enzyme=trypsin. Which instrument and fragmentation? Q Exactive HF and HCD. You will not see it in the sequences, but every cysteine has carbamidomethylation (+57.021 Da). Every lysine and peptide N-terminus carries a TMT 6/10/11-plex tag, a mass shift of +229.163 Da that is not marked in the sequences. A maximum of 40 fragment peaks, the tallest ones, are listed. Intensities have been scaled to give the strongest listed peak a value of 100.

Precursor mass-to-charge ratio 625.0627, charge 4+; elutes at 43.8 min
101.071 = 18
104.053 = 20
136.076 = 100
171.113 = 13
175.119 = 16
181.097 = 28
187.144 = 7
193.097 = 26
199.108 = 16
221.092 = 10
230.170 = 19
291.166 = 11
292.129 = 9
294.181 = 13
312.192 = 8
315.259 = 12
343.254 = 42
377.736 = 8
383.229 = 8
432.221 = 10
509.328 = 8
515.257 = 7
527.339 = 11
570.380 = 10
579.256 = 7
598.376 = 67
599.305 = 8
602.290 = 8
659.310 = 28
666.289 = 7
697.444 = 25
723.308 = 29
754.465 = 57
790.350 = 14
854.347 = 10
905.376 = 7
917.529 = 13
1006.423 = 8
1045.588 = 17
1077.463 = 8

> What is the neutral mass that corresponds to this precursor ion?
2496.222 Da, where the mass equals 4 times (m/z − 1.00728).

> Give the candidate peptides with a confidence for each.
  IPSAVGYQPTLATDMGSM[Oxidation]QER, probability 0.99

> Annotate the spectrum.
101.07 imm(Q); 104.05 imm(M); 136.08 imm(Y); 171.11 int. AV; 175.12 y1+; 181.10 int. PT-H2O; 193.10 int. GY-CO; 199.11 int. PT; 221.09 int. GY; 230.17 whole tag; 292.13 int. YQ; 294.18 int. PTL-H2O; 312.19 int. PTL; 315.26 a1+; 343.25 b1+; 383.23 int. PTLA; 432.22 y3+; 509.33 b3-H2O+; 515.26 y4-CH4SO+; 527.34 b3+; 570.38 a4+; 579.26 y4+; 598.38 b4+; 599.31 int. PTLATD; 602.29 y5-CH4SO+; 659.31 y6-CH4SO+; 666.29 y5+; 697.44 b5+; 723.31 y6+; 754.47 b6+; 790.35 y7-CH4SO+; 854.35 y7+; 905.38 y8-CH4SO+; 917.53 b7+; 1006.42 y9-CH4SO+; 1045.59 b8+; 1077.46 y10-CH4SO+